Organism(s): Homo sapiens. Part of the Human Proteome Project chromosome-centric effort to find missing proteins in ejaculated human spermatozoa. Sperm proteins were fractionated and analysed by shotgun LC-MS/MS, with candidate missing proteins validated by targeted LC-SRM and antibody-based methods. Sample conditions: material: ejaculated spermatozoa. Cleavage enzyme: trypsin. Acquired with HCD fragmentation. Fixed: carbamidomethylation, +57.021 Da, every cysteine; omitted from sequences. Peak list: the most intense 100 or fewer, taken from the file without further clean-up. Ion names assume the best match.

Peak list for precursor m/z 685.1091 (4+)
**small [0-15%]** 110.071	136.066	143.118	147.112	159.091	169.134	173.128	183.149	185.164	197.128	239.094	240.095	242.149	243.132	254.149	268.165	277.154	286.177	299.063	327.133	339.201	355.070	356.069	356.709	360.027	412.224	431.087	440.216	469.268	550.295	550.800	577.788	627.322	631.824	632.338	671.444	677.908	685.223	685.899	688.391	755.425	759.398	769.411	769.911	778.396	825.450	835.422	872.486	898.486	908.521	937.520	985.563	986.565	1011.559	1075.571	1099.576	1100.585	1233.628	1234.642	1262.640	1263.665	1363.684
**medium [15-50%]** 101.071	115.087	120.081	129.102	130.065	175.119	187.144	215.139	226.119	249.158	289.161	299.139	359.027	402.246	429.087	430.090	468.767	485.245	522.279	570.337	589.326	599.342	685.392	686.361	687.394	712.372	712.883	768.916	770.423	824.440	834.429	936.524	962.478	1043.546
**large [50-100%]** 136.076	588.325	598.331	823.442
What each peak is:
175.119: y1
289.161: y2
402.246: y3
588.325: y4
687.394: y5
834.429: y6
962.478: y7
1075.571: y8
1233.628: y10
485.245: b4
598.331: b5
823.442: b7
412.224: b7++
936.524: b8
468.767: b8++
1099.576: b9
550.295: b9++
1262.640: b10
631.824: b10++
770.423: y6-CH4SO
898.486: y7-CH4SO
570.337: a5
187.144: internal TL-CO
197.128: internal TL-H2O
215.139: internal TL
226.119: internal PQ
242.149: internal QL
243.132: internal IE
249.158: internal IY-CO
277.154: internal IY
299.139: internal YY-CO
327.133: internal YY
339.201: internal QLP
440.216: internal IYY
101.071: immonium Q
136.076: immonium Y
159.091: immonium W
469.268: b8++ M+1
550.800: b9++ M+1
589.326: y4 M+1
824.440: b7 M+1
825.450: b7 M+2
937.520: b8 M+1
1100.585: b9 M+1
Peptide matches:
* RAEQLPQIYYIEGTLQM(ox)VWINR [99%]
Theoretical neutral mass: 2736.4058 Da
Precursor mass error: +0.6 ppm
Intensity explained: 60%
Cleavages seen: 15 of 21
Species: Homo sapiens
Neutral mass: 2736.407 Da
Order not shown by the fragments: R1-Q4, P6-Q7, I11-E12, G13-T14